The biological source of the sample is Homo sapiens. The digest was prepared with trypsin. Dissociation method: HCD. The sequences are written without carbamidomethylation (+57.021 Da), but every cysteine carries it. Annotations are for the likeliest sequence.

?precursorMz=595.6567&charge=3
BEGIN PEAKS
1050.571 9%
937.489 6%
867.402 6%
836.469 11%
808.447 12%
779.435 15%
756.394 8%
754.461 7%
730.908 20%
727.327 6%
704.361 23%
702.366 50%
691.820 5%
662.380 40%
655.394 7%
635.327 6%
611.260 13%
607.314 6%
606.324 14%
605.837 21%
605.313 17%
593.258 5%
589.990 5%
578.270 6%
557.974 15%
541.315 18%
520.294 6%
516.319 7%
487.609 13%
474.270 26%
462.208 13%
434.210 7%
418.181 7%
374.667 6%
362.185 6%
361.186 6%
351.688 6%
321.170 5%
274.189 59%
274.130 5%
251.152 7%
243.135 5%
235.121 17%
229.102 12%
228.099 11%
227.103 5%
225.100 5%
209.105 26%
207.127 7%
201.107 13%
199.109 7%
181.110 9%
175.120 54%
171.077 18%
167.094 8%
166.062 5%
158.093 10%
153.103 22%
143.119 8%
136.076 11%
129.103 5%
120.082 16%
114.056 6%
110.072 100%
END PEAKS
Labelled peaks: 175.120: y1, 274.189: y2, 516.319: y4, 541.315: y8++, 605.837: y9++, 662.380: y10++, 730.908: y11++, 779.435: y12++, 557.974: y14+++, 114.056: b1, 171.077: b2, 228.099: b3, 462.208: b5, 867.402: b8, 434.210: b8++, 635.327: b11++, 756.394: b13++, 158.093: y1-NH3, 655.394: y5-NH3, 754.461: y6-NH3, 207.127: int. PH-CO, 235.121: int. PH, 243.135: int. LE, 251.152: int. HL, 110.072: imm(H), 120.082: imm(F), 136.076: imm(Y)
First choice: [Acetyl]-AGGPHLEYFVRLEVR
Conf.: firm
Molecular formula: C82H125N23O22 | Calculated monoisotopic mass: 1783.9370 Da | Error: +6.3 ppm | Explained intensity: 56% | Organism: Homo sapiens | Observed mass: 1783.948 Da